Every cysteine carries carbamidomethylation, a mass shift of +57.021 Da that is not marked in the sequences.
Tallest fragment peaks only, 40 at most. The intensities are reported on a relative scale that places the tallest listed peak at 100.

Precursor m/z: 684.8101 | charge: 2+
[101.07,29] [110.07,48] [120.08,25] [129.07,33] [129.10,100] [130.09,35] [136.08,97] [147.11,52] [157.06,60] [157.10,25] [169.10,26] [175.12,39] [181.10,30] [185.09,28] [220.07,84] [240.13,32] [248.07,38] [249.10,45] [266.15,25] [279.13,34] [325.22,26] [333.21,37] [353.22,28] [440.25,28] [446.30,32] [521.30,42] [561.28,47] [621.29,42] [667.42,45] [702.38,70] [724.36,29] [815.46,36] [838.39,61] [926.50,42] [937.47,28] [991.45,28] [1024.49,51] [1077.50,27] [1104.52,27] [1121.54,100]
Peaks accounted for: 147.11 [y1 +K]; 838.39 [y7]; 937.47 [y8 +V]; 1024.49 [y9 +S]; 1121.54 [y10 +P]; 561.28 [y10 2+]; 248.07 [b2 +CS]; 129.10 [y1-H2O]; 130.09 [y1-NH3]; 1104.52 [y10-NH3]; 220.07 [a2]; 120.08 [imm F]
ID: CSPSVFNEAETK [highly likely, 90%]
PTMs: only the fixed ones | Formula: C57H89N15O22S | Theoretical neutral mass: 1367.6027 Da | Bond coverage: 5 of 11 | Cleavage: one end was not made by the enzyme | Order not shown by the fragments: C1-S2, F6-T11

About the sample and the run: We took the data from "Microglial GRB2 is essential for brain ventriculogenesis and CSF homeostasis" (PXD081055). Sample source (organism): Mus musculus. Conditions of this sample: material: whole brain; genotype: wild type (Grb2 fl/fl control). Peptides were produced with trypsin as the protease. Spectra were recorded on Q Exactive Plus using HCD fragmentation.